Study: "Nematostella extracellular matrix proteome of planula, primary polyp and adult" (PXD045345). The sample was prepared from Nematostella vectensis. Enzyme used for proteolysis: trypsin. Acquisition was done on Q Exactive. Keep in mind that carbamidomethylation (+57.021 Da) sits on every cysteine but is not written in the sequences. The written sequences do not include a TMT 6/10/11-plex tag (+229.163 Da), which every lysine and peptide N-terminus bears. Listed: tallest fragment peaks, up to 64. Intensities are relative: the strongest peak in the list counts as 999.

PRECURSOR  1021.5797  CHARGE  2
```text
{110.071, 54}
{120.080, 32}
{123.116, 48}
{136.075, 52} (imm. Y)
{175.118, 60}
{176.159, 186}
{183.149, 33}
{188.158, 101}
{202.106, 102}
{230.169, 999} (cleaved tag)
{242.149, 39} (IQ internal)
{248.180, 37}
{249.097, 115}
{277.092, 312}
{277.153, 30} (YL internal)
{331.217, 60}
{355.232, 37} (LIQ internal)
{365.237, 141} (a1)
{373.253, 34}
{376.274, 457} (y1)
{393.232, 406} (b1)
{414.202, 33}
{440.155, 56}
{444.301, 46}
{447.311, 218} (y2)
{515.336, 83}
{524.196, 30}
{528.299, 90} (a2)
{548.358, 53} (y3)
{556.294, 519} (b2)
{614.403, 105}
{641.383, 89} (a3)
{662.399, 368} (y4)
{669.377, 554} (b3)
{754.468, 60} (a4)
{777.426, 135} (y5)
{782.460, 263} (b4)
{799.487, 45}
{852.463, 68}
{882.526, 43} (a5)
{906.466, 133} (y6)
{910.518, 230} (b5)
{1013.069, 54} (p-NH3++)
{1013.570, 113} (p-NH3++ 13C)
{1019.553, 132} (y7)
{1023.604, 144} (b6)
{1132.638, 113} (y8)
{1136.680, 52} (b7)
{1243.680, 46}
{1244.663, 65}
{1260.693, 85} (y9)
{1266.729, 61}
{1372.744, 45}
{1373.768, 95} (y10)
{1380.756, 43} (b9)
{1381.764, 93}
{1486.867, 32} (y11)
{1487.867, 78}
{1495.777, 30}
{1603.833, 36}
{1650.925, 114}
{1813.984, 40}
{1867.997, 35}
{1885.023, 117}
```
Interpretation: YYLIQLLEDNTAK [0.99]
Theoretical neutral mass: 2041.1501 Da
Explained intensity: 71%
Organism: Nematostella vectensis